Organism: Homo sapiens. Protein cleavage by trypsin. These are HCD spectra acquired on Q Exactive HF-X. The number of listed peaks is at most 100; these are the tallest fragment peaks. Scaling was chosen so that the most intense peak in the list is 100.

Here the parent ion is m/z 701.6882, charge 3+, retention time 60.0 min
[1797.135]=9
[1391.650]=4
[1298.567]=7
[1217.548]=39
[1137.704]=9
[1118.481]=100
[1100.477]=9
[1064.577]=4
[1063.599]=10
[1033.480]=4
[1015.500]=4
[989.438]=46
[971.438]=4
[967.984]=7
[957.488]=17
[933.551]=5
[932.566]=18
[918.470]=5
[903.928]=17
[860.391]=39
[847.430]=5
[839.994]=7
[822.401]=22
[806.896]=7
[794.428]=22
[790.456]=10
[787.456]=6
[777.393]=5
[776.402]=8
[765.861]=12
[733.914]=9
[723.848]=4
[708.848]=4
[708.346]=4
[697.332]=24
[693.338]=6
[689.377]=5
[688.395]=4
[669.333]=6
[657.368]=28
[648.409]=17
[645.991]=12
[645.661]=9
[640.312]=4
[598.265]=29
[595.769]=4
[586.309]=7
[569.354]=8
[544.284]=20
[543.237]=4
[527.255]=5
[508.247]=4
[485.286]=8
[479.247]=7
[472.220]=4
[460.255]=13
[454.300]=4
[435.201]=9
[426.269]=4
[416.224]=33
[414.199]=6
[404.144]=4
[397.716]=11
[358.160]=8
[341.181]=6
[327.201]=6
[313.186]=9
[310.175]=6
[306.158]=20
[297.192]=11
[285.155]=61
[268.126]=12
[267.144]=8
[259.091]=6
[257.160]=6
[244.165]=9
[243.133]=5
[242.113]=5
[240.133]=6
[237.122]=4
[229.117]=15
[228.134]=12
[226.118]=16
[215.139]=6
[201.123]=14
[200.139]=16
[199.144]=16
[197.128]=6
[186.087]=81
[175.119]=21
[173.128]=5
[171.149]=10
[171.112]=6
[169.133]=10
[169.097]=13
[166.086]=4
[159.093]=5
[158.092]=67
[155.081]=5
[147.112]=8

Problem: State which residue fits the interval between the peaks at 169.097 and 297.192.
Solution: The residue matching the gap of 128.095 is lysine (K), residue mass 128.095.

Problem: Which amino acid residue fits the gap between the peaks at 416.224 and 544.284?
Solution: For a gap of 128.060, the match is glutamine (Q), with residue mass 128.059.

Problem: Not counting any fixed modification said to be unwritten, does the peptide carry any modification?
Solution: No, there is none to report.

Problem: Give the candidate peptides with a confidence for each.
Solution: PAKYLDEDTIYHLQPSGR
Chance of being right: 99%
Close rivals: none in contention

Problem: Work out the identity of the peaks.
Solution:
* 158.092 = y1-NH3
* 169.097 = b2
* 175.119 = y1
* 242.113 = int. PSG
* 297.192 = b3
* 358.160 = int. LDE
* 397.716 = y7^2+
* 416.224 = y4
* 460.255 = b4
* 479.247 = y8^2+
* 527.255 = y5-NH3
* 544.284 = y5
* 586.309 = y10^2+
* 645.661 = y16^3+
* 645.991 = y16^3+ isotope
* 657.368 = y6
* 669.333 = y17^3+
* 708.346 = y12^2+
* 708.848 = y12^2+ isotope
* 723.848 = b12^2+
* 765.861 = y13^2+
* 777.393 = y7-NH3
* 794.428 = y7
* 822.401 = y14^2+
* 903.928 = y15^2+
* 957.488 = y8
* 967.984 = y16^2+
* 1033.480 = b9